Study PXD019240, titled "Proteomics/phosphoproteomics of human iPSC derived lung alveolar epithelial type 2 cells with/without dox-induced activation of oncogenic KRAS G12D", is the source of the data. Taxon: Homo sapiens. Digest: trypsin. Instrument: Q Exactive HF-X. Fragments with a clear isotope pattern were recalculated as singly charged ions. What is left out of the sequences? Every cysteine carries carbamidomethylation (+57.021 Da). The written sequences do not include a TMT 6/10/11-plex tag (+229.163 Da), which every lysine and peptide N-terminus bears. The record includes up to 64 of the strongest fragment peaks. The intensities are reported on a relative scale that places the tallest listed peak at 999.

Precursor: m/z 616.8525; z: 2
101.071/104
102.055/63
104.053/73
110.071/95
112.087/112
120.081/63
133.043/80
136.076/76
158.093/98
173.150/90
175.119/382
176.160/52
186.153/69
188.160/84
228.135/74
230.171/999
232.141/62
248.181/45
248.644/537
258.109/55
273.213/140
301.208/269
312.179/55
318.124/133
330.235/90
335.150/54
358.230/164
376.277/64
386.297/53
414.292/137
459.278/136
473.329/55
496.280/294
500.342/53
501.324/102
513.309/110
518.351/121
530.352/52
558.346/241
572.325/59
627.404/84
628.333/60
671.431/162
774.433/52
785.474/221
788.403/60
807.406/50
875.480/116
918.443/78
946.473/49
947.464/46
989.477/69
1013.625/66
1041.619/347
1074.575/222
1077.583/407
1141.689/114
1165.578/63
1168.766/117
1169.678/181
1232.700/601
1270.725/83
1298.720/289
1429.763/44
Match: QTVINICR
How sure: near certain
Next best: -
Molecular formula: C49[13C]4H94N15[15N]O15S; Theoretical neutral mass: 1231.6910 Da; Precursor error: -0.4 ppm; Matched intensity: 41%; Bond coverage: 7 of 7; Taxon: Homo sapiens
Fragment ions:
y1: 175.119
y2: 335.150
y6: 774.433
y7: 875.480
b1: 358.230
b2: 459.278
b3: 558.346
b4: 671.431
b5: 785.474
y1-NH3: 158.093
y2-NH3: 318.124
a1: 330.235
a3: 530.352
p: 1232.700
imm(Q): 101.071
imm(R-NH3): 112.087
imm(C(cam)): 133.043
tag ion: 230.171